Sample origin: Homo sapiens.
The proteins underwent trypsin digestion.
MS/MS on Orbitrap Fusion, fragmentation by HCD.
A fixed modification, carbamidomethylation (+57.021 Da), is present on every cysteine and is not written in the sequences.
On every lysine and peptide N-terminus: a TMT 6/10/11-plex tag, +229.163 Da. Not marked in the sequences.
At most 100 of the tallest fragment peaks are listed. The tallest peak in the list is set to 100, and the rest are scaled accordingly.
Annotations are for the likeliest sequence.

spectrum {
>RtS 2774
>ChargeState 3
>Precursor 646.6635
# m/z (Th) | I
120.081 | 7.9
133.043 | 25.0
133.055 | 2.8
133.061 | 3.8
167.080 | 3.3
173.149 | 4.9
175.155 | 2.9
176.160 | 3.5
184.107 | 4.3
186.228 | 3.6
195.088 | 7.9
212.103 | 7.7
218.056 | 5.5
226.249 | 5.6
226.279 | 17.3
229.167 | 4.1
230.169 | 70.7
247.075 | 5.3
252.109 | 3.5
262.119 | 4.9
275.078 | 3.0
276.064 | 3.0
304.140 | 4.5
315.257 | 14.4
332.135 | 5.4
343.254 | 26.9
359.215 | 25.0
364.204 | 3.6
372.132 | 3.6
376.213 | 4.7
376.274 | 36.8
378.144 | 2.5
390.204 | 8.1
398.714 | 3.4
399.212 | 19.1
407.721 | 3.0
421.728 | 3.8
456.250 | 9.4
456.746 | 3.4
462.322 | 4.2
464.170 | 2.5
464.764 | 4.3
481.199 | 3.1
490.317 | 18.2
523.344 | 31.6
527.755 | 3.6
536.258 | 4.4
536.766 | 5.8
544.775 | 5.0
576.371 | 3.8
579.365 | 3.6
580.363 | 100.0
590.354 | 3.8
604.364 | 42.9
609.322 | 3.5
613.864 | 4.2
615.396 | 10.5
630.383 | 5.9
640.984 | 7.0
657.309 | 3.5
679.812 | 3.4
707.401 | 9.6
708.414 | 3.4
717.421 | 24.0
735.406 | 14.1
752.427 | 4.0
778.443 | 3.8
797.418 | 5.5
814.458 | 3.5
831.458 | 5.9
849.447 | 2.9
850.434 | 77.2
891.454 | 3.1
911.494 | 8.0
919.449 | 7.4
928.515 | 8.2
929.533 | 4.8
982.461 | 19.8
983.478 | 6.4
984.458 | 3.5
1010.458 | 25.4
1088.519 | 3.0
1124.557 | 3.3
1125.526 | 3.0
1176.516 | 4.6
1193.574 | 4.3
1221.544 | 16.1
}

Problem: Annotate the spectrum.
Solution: immonium F (120.081), immonium C(cam) (133.043), int. PN-CO (184.107), int. HG (195.088), int. PN (212.103), intact tag (230.169), int. MD (247.075), int. NH (252.109), int. FN (262.119), int. DC (276.064), a1 (315.257), b1 (343.254), y4(2+) (359.215), int. CPN (372.132), y1 (376.274), y5-NH3(2+) (407.721), y6-NH3(2+) (456.250), a2 (462.322), y6(2+) (464.764), b2 (490.317), y2 (523.344), y7-NH3(2+) (536.258), y7(2+) (544.775), a3 (576.371), y3 (580.363), b3 (604.364), prec-NH3(3+) (640.984), b9(2+) (679.812), y4 (717.421), b4 (735.406), y5 (831.458), b5 (850.434), y6-NH3 (911.494), y6 (928.515), a6 (982.461), b6 (1010.458), b8 (1221.544)

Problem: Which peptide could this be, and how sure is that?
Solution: LFNMDCPNHGFK (near certain, 99%)